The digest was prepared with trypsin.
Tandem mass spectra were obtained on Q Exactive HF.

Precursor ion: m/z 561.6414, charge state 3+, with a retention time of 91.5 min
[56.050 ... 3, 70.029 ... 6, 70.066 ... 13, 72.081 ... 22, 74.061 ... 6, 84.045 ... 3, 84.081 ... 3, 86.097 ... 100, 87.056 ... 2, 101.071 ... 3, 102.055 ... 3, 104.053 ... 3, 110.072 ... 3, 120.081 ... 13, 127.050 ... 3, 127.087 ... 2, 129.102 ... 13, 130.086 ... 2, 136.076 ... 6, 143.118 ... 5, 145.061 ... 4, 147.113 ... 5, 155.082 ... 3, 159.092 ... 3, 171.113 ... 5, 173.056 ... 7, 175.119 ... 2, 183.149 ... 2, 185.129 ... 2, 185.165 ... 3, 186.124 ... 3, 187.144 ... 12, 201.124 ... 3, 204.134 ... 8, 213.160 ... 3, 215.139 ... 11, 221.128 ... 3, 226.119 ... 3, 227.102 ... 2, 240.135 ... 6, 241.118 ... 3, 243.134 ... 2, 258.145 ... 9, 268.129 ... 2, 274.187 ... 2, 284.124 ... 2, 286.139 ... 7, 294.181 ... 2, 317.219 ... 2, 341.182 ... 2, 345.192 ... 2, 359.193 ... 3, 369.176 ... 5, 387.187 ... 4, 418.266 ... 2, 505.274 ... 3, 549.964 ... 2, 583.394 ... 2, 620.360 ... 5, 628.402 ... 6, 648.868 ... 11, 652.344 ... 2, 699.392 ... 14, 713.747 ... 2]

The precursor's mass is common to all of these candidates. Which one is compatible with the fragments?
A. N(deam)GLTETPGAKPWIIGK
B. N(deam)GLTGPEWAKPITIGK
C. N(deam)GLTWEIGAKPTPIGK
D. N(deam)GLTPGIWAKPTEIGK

B, N(deam)GLTGPEWAKPITIGK. Matched b and y ions stand at 9 for A, 12 for B, 9 for C and 9 for D.

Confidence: 98%
Marked peaks: 147.113 = y1+ | 74.061 = y1++ | 204.134 = y2+ | 317.219 = y3+ | 418.266 = y4+ | 628.402 = y6+ | 620.360 = y11++ | 648.868 = y12++ | 699.392 = y13++ | 173.056 = b2+ | 286.139 = b3+ | 387.187 = b4+ | 129.102 = y1-H2O+ | 130.086 = y1-NH3+ | 186.124 = y2-H2O+ | 201.124 = y4-NH3++ | 268.129 = b3-H2O+ | 369.176 = b4-H2O+ | 145.061 = a2+ | 258.145 = a3+ | 359.193 = a4+ | 127.087 = int. GP-CO | 143.118 = int. GL-CO | 155.082 = int. GP | 171.113 = int. GL | 187.144 = int. LT-CO | 215.139 = int. LT | 227.102 = int. PE | 284.124 = int. GPE | 70.066 = immonium P | 84.045 = immonium E-H2O | 84.081 = immonium K-NH3 | 86.097 = immonium L/I | 102.055 = immonium E | 159.092 = immonium W